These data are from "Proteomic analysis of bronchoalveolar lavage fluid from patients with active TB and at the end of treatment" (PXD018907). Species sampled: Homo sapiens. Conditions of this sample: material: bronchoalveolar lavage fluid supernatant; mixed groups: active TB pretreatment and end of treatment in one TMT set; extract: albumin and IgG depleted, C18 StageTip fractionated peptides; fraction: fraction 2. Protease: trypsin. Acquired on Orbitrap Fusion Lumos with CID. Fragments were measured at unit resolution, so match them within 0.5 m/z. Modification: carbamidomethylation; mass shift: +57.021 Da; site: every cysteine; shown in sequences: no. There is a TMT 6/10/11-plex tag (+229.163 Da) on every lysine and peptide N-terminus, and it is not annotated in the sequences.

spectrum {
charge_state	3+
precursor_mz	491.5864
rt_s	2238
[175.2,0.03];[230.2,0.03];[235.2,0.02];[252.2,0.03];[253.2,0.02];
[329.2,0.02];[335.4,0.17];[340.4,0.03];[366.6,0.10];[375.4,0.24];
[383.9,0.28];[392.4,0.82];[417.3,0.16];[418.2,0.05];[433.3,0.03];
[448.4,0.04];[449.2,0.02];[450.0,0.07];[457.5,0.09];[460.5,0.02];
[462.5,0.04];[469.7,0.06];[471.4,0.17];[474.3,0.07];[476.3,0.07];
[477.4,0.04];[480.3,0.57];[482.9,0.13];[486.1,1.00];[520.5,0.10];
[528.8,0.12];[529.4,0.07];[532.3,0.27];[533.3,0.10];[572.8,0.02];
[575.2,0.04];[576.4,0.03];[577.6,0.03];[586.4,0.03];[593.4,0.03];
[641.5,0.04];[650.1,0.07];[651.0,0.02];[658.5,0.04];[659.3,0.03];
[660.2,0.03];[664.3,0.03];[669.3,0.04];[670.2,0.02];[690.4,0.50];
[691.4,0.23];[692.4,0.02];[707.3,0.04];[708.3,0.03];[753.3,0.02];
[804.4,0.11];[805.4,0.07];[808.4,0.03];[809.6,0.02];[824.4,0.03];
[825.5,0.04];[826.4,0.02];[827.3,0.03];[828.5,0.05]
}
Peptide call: VFVDNHDNQR
Estimated probability: 0.99
Mods: only the fixed ones; Formula: C60[13C]4H98N19[15N]O20; Theoretical neutral mass: 1471.7371 Da; Mass error: +0.2 ppm; Share of listed intensity explained: 44%; Cleavages seen: 7 of 9; Measured neutral mass: 1471.737 Da; Residues whose order the peaks leave open: V3-D4, N8-Q9
Fragment annotation: y1+ 175.2; b1+ 329.2; y5++ 335.4; y6++ 392.4; y3+ 417.3; y3+ iso1 418.2; a2+ 448.4; b6++ 471.4; b2+ 476.3; b7++ 528.8; y4+ 532.3; y4+ iso1 533.3; y9++ 572.8; y5+ 669.3; b4+ 690.4; b4+ iso1 691.4; b5+ 804.4; b5+ iso1 805.4